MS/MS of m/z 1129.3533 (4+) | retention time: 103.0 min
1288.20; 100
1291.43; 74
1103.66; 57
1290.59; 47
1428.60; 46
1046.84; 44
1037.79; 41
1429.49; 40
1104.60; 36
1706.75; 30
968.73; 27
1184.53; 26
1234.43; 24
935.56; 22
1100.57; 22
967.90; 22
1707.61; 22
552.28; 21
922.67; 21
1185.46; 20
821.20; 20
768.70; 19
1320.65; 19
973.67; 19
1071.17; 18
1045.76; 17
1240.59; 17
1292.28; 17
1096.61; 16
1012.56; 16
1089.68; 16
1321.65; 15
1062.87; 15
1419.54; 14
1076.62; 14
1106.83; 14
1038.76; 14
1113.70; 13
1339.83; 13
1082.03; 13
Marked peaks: 935.56 y6, 1103.66 y8 +PA, 552.28 y8(2+), 967.90 y15(2+), 922.67 b11(2+), 1046.84 b13(2+) +TF, 1234.43 b16(2+) +PDY, 1290.59 b17(2+) +L, 1419.54 b19(2+) +PC[Carbamidomethyl], 1706.75 b24(2+), 1104.60 y8 iso1
Proposed sequence: [TMTpro]-K[TMTpro]LGSN[Deamidated]TYPFLLTFPDYLPC[Carbamidomethyl]SVM[Oxidation]LQPAPQDSGK[TMTpro] (confidence 0.50)
Measured neutral mass: 4513.384 Da

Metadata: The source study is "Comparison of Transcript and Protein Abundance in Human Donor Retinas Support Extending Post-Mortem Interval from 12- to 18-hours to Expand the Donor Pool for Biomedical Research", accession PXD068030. Species of origin: Homo sapiens. Conditions of this sample: material: retina (macular punch inferior to fovea); mixed in multiplex: post-mortem interval 12 h and 18 h, 7 donors; fraction: high pH fraction 40% acetonitrile. The proteins had been digested by trypsin. Precursors were fragmented using CID; instrument: Orbitrap Eclipse. MS2 resolution: low (0.5 m/z tolerance).